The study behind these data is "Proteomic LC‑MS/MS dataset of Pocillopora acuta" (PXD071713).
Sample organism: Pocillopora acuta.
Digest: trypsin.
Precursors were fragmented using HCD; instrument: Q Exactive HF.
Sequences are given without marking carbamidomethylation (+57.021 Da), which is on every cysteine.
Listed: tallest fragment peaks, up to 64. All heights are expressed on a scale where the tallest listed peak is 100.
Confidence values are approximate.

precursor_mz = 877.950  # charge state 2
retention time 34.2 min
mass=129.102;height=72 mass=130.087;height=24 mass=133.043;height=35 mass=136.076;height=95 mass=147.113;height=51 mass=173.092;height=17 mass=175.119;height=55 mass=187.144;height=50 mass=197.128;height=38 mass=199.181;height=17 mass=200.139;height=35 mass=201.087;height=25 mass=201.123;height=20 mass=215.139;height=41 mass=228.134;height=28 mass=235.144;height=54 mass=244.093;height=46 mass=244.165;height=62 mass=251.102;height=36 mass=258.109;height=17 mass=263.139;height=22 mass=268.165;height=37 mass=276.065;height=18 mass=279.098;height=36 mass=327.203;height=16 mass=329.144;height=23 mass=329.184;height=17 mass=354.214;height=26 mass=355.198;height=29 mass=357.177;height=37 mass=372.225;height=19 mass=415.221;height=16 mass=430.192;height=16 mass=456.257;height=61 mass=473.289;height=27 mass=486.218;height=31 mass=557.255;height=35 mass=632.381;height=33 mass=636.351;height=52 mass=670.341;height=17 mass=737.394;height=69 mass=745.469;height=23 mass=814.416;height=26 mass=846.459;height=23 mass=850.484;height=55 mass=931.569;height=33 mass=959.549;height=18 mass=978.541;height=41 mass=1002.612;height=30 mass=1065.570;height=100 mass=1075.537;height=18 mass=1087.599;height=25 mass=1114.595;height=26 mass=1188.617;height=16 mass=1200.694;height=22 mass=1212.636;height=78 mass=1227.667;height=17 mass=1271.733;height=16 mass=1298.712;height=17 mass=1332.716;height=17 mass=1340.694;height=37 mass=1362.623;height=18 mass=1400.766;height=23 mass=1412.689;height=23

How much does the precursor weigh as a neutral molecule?
Subtract 1.00728 from the m/z and multiply the result by 2: 1753.885 Da.

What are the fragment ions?
  147.113 y1
  244.165 y2
  372.225 y3
  632.381 y5
  745.469 y6
  931.569 y8
  1002.612 y9
  1332.716 y12
  263.139 b2
  129.102 y1-H2O
  130.087 y1-NH3
  354.214 y3-H2O
  355.198 y3-NH3
  235.144 a2
  133.043 immonium C(cam)
  136.076 immonium Y

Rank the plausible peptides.
* VYCDNTASVIFIQPK (90%)

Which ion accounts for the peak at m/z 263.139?
m/z: 263.139 | Ion: b2 | Description: the first 2 residues (VY), charge 1+

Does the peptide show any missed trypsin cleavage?
It has none.

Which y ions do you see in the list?
y1, y2, y3, y5, y6, y8, y9 and y12.

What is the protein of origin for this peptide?
Peroxidase (pdam_00000345, A0A3M6UJ75, Pocillopora damicornis), residues 594 to 608; it is shared, with other genes numbering 1.